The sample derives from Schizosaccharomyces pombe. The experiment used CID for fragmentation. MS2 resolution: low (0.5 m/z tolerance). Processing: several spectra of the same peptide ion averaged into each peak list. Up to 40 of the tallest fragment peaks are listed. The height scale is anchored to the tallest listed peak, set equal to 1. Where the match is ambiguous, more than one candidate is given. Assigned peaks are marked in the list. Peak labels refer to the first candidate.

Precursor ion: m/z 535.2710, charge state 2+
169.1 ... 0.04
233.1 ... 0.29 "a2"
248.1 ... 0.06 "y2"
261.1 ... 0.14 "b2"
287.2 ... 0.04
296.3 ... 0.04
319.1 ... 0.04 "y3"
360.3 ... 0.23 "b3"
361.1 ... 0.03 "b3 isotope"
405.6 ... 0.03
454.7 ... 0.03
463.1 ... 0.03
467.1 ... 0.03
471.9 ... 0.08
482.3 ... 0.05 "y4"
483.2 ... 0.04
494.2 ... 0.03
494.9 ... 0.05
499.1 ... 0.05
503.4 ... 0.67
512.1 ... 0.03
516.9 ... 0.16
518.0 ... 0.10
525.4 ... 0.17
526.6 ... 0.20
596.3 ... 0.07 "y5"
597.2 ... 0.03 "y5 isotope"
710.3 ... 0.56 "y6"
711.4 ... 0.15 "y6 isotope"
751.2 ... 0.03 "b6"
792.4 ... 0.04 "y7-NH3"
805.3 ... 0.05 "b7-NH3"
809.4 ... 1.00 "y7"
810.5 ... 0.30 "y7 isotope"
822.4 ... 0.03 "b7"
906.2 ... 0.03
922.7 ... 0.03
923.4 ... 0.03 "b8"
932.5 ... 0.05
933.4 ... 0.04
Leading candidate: M[Oxidation]IVNNYATK
Certainty: near certain, 99%
Other contenders: none in contention
Molecular formula: C46H76N12O15S
Calculated monoisotopic mass: 1068.5274 Da
Explained intensity: 62%
Backbone bonds with an ion: 7 of 8
Protein's organism: Schizosaccharomyces pombe
Residues whose order the peaks leave open: M1-I2